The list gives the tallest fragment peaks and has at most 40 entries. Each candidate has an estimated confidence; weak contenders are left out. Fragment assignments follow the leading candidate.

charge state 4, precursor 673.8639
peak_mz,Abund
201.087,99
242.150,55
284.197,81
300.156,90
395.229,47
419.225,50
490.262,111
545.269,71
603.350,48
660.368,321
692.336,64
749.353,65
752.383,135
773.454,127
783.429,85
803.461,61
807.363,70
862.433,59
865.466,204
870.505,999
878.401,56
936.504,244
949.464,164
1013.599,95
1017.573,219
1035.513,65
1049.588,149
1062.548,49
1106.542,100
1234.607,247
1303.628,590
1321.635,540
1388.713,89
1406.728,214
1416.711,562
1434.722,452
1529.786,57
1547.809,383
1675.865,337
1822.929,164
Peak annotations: y4 at 419.23 | y5 +A at 490.26 | y6 +L at 603.35 | y7 +G at 660.37 | y8 +I at 773.45 | y9 +P at 870.51 | y10 +F at 1017.57 | b7 at 783.43 | b9 +HD at 1035.51 | b10 +A at 1106.54 | b11 +Q at 1234.61 | b12 +S at 1321.64 | b13 +I at 1434.72 | b14 +I at 1547.81 | b15 +Q at 1675.87 | b16 +F at 1822.93 | b10-NH3++ at 545.27 | b12-H2O at 1303.63 | b13-H2O at 1416.71 | b14-H2O at 1529.79 | a13 at 1406.73 | IQ internal at 242.15 | IGL internal at 284.20
Top candidate: KPTDELVHDAQSIIQFPIGLAQSGK
Certainty: 99%
Other possibilities: none
Formula: C120H194N32O38 | Calculated monoisotopic mass: 2691.4232 Da | Precursor mass error: +1.2 ppm | Explained intensity: 77% | Bonds covered: 14 of 24 | Protein's organism: Sordaria macrospora | Order taken from the database: K1-V7, H8-D9, Q22-K25

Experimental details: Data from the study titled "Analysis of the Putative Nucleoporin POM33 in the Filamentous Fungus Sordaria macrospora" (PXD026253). The sample was prepared from Sordaria macrospora. Mycelium grown 3 d in liquid BMM; anti-TagRFP-T immunoprecipitation on Protein G Dynabeads; SDS-PAGE, lanes cut into 4 pieces, tryptic in-gel digestion, C18 StageTips; nanoLC C18 94 min gradient, Q Exactive HF, top10 HCD DDA; MaxQuant LFQ. Conditions of this sample: material: mycelium; medium: biomalt maize medium (BMM), liquid; time: 3 days growth; extract: anti-TagRFP-T pulldown, in-gel tryptic digest. Digested with trypsin. Spectrometer: Q Exactive HF. The software merged each recognised isotope cluster into one peak at charge 1.